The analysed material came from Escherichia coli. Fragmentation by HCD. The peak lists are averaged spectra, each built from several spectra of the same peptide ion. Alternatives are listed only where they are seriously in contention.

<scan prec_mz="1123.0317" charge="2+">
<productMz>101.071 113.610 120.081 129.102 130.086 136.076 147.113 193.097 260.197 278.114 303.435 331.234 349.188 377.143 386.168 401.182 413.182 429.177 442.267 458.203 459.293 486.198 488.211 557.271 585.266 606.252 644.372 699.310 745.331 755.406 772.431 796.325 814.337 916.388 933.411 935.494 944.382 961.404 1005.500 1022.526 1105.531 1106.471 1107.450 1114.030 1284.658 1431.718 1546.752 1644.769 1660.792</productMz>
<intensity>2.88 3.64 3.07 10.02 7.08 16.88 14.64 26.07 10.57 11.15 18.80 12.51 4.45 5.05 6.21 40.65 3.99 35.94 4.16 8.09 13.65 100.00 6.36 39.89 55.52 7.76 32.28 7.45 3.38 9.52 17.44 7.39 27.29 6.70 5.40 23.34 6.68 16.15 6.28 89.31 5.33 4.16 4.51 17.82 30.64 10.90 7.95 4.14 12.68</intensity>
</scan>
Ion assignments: imm(Q) (101.071); imm(F) (120.081); y1-H2O (129.102); y1-NH3 (130.086); imm(Y) (136.076); y1 (147.113); y2 (260.197); internal GYG (278.114); y3 (331.234); internal NDF (377.143); internal GVND (386.168); a4 (401.182); b4 (429.177); y4-NH3 (442.267); a5 (458.203); y4 (459.293); b5 (486.198); a6 (557.271); b6 (585.266); y6 (644.372); b7 (699.310); y7-NH3 (755.406); y7 (772.431); b8-H2O (796.325); b8 (814.337); a9 (933.411); y8 (935.494); b9-NH3 (944.382); b9 (961.404); y9-NH3 (1005.500); y9 (1022.526); b10-NH3 (1107.450); precursor-H2O 2+ (1114.030); y11 (1284.658); y12 (1431.718); y13 (1546.752); y14 (1660.792)
ID: Q[Gln->pyro-Glu]PGYGVNDFYVSYQGQQALK, 99%
Modifications: cyclisation to pyroglutamate on Q1
Bonds covered: 14 of 19
Residues whose order the peaks leave open: Q1-Y4, Y10-V11, G15-Q16